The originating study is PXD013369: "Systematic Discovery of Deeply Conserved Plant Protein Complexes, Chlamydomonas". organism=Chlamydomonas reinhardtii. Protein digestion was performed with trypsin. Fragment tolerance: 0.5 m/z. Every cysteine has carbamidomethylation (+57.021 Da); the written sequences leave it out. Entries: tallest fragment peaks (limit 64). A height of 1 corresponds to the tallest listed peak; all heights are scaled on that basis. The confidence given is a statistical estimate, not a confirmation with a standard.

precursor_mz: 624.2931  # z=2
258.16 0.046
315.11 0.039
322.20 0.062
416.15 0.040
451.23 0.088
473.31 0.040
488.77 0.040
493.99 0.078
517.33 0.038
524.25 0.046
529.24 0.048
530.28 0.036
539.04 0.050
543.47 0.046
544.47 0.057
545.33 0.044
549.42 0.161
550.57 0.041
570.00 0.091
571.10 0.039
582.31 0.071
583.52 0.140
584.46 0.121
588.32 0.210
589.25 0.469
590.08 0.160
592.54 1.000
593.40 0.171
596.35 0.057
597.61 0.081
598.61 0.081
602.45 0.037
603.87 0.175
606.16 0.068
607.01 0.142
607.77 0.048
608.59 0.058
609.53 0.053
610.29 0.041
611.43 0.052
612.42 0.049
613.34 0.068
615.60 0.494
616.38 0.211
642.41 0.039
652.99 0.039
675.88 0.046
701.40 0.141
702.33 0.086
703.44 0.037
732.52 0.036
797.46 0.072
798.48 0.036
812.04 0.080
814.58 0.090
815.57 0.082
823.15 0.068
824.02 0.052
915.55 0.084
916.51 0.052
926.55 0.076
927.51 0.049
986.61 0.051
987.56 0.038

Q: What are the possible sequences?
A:
* CTATLLHEM(+15.99)R (prob. 0.99)

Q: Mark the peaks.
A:
* 615.60 = prec-H2O²⁺
* 588.32 = y4
* 701.40 = y5
* 814.58 = y6
* 451.23 = y3
* 915.55 = y7
* 926.55 = b8
* 322.20 = y2
* 916.51 = y7 M+1
* 986.61 = y8
* 927.51 = b8 M+1
* 529.24 = b5-H2O
* 416.15 = b4-H2O
* 315.11 = b3-H2O
* 642.41 = b6-H2O
* 987.56 = y8 M+1

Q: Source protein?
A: acetyl-CoA C-acyltransferase (CHLRE_17g723650v5, A8J6J6), residues 399 to 408.

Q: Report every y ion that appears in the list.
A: y2, y3, y4, y5, y6, y7 and y8.